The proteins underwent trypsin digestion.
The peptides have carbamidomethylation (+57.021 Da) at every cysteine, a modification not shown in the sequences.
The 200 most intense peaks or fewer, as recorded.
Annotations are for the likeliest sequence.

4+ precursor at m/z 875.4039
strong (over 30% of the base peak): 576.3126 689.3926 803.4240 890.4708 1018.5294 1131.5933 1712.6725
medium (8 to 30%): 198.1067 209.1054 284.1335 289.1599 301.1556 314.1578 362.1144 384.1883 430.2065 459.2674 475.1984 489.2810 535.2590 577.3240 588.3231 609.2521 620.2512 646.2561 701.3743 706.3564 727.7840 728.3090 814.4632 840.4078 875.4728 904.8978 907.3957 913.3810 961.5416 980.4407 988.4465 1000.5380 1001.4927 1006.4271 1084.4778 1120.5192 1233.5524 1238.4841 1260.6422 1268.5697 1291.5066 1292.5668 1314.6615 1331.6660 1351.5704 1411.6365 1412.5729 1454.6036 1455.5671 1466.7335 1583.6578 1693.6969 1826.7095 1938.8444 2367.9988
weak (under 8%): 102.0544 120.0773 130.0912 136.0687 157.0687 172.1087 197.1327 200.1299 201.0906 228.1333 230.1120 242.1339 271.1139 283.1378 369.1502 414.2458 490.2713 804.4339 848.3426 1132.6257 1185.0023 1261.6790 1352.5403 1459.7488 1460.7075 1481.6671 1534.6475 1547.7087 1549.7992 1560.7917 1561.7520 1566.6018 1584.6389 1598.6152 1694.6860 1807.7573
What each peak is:
289.16	y(2) +NR
489.28	y(4) +TV
576.31	y(5) +S
689.39	y(6) +I
803.42	y(7) +N
890.47	y(8) +S
1018.53	y(9) +Q
1131.59	y(10) +I
1260.64	y(11) +E
1331.67	y(12) +A
1459.75	y(13) +Q
1560.79	y(14) +T
362.11	b(3) +NSC
475.20	b(4) +I
1291.51	b(11)
646.26	b(11)^2+
1454.60	b(12) +Y
727.78	b(12)^2+
1583.66	b(13) +E
1712.67	b(14) +E
913.38	b(15)^2+ +L
1938.84	b(16) +L
1084.48	b(18)^2+ +TQ
2368.00	b(20) +AE
1000.54	y(9)-H2O
1001.49	y(9)-NH3
1314.66	y(12)-NH3
1460.71	y(25)-NH3^2+
1566.60	b(13)-NH3
848.34	b(14)-NH3^2+
1807.76	b(15)-H2O
904.90	b(15)-NH3^2+
1547.71	b(27)-NH3^2+
201.09	internal AE
228.13	internal NI
230.11	internal TQ
283.14	internal TQA-H2O
301.16	internal TQA
102.05	Imm-E
577.32	y(5) M+1
804.43	y(7) M+1
1584.64	b(13) M+1
Best hit: NSCISEEERDAYEELLTQAEIQSNISTVNR
Probability correct: 0.90
PTMs: only the fixed ones
Precursor mass error: -10.0 ppm
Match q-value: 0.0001
Order not shown by the fragments: N1-C3, S5-A11, T27-V28, N29-R30